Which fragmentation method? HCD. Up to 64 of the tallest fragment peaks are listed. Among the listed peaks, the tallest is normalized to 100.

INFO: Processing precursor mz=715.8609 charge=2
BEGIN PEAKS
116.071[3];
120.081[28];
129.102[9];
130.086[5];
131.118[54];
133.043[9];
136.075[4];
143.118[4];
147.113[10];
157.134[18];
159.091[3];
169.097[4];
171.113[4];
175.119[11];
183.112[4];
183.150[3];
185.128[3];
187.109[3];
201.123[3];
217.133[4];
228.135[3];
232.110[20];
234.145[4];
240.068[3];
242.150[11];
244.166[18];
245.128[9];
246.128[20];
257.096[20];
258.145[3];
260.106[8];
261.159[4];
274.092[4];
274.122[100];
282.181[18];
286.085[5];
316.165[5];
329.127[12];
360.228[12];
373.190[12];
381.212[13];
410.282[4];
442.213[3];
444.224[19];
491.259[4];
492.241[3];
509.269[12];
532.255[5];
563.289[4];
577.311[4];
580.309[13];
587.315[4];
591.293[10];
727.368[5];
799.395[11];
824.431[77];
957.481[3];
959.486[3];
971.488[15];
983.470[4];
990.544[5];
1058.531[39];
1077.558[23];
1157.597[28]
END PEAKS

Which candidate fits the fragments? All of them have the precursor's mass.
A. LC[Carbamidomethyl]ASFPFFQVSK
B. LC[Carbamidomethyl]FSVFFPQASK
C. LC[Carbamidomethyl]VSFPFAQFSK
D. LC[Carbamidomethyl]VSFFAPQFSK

Answer: C (LC[Carbamidomethyl]VSFPFAQFSK).

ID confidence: very strong, 99%
Annotated peaks: 274.122 -> b(2); 824.431 -> y(7); 1058.531 -> y(9); 1157.597 -> y(10); 120.081 -> imm. F; 232.110 -> internal C[Carbamidomethyl]V-CO; 246.128 -> a(2); 444.224 -> internal PFAQ; 971.488 -> y(8); 381.212 -> y(3); 580.309 -> y(5); 373.190 -> b(3); 509.269 -> y(4); 591.293 -> internal PFAQF; 147.113 -> y(1); 129.102 -> y(1)-H2O; 133.043 -> imm. C(cam); 245.128 -> internal FP; 260.106 -> internal C[Carbamidomethyl]V; 316.165 -> internal PFA; 130.086 -> y(1)-NH3; 727.368 -> y(6); 234.145 -> y(2); 217.133 -> internal FP-CO; 491.259 -> y(4)-H2O; 169.097 -> internal VS-H2O; 442.213 -> b(4)-H2O; 187.109 -> internal VS; 492.241 -> y(4)-NH3